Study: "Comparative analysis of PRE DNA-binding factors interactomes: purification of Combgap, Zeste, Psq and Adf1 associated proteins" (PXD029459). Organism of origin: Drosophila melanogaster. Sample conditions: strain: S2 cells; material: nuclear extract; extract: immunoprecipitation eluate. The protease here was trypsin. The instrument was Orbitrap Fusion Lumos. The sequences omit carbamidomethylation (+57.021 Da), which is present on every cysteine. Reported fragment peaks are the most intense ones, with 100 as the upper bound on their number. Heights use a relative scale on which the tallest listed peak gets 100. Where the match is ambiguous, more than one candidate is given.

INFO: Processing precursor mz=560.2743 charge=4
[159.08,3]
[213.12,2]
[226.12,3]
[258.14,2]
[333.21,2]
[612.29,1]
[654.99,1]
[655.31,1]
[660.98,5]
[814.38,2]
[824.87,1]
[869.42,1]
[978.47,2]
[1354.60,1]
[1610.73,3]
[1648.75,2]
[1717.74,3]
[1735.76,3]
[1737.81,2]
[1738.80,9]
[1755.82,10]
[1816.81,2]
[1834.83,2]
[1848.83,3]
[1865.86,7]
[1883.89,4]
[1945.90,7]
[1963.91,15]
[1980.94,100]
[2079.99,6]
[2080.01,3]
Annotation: 333.21 y3 +SVK; 978.47 y8; 814.38 y13 2+; 1755.82 y14 +Q; 1883.89 y15 +Q; 1980.94 y16 +P; 660.98 y16 3+; 2080.01 y17 +V; 159.08 b2 +SA; 258.14 b3 +V; 1610.73 y13-NH3; 1737.81 y14-H2O; 1738.80 y14-NH3; 869.42 y14-H2O 2+; 1865.86 y15-H2O; 1963.91 y16-NH3; 226.12 int(PQ)
First choice: SAVPQQQQQQHHQQHDSVK
Match confidence: probable, 90%
Mods: none; Molecular formula: C92H144N34O32; Precursor error: -0.2 ppm; Share of listed intensity explained: 83%; From protein: Regulatory protein zeste (z, P09956); Residues: 154-172; Peptide ends: one end was not made by the enzyme; Order not shown by the fragments: S1-A2, Q7-H11, H12-D16, S17-K19